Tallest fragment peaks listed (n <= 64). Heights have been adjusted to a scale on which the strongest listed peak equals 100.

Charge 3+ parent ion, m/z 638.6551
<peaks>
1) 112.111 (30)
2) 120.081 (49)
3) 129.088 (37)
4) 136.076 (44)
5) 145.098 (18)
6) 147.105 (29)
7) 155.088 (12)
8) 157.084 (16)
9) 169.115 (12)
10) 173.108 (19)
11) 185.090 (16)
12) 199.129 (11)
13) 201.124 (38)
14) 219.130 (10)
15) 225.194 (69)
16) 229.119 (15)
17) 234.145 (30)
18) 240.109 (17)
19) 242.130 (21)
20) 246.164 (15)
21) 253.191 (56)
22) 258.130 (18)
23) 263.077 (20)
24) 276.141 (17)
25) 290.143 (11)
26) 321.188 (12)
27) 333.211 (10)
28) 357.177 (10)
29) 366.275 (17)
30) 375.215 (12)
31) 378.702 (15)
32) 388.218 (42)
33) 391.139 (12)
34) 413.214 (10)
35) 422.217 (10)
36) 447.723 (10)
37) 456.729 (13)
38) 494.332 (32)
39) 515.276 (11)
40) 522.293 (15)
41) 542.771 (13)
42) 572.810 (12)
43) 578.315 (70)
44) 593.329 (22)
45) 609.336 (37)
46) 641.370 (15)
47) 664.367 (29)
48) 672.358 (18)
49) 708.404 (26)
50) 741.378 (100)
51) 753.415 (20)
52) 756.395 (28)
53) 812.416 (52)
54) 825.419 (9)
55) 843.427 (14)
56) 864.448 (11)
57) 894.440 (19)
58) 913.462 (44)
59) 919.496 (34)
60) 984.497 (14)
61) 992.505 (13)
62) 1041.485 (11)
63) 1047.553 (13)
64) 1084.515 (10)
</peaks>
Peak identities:
234.145 → y(2) +SK
333.211 → y(3) +V
578.315 → y(6) +GST
741.378 → y(7) +Y
812.416 → y(8) +A
913.462 → y(9) +T
984.497 → y(10) +A
253.191 → b(2) +(+26)-LL
366.275 → b(3) +L
494.332 → b(4) +Q
641.370 → b(5) +M(ox)
756.395 → b(6) +D
843.427 → b(7) +S
825.419 → b(7)-H2O
112.111 → a(1)
225.194 → a(2)
201.124 → internal TV
136.076 → Y immonium
Putative peptide: (+26)-LLLQM(ox)DSSATAYGSTVSK, probability 85% / none of these, probability 15%
Modifications: an acetaldehyde adduct on the N-terminus and oxidation on M5
Error: -0.9 ppm
Bond coverage: 13 of 17
Observed mass: 1912.943 Da
Order taken from the database: L1-L2, G13-T15, S17-K18

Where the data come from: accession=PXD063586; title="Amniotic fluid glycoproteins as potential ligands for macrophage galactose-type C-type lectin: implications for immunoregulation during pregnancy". Biological source: Homo sapiens. Recorded for this sample: material: amniotic fluid. Digest: trypsin. Measured on Orbitrap Exploris 480.